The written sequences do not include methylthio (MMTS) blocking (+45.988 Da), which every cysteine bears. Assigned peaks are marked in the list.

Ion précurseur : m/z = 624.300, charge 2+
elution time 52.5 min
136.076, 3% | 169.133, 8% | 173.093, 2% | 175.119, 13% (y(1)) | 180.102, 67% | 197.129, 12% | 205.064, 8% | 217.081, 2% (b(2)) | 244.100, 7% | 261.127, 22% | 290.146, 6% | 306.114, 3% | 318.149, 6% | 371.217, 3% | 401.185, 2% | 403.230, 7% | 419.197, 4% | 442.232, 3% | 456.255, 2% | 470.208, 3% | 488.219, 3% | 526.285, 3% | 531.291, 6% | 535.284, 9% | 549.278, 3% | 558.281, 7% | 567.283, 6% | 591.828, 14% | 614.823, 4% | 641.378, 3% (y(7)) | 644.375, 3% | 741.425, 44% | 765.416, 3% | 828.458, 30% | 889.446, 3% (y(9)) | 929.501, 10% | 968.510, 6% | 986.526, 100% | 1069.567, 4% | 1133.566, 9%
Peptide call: SEAACVAAGPGIR - 90%
Elemental formula: C50H86N16O17S2
Calculated monoisotopic mass: 1246.5798 Da
Backbone bonds with an ion: 4 of 12
Protein match: Attractin (Atrn, Q99J86)
Residues: 656-668
Order not shown by the fragments: S1-E2, C5-V6, A7-I12
Apparently also in the isolation window: IM[+15.9949]GTSPLQIDR (2+), giving 261.127 = b(2), 290.146 = y(2), 318.149 = b(3), 403.230 = y(3), 419.197 = b(4), 531.291 = y(4), 644.375 = y(5), 741.425 = y(6), 828.458 = y(7), 929.501 = y(8), 986.526 = y(9), 1133.566 = y(10)

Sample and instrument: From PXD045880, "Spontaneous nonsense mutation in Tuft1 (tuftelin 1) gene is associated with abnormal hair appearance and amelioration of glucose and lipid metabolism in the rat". The sample analysed here came from Rattus norvegicus. Sample details: strain: BXH6 recombinant inbred; material: liver; genotype: wild type. The sample was digested using trypsin. Peptides were fragmented with HCD and the spectra were recorded on Orbitrap Exploris 480.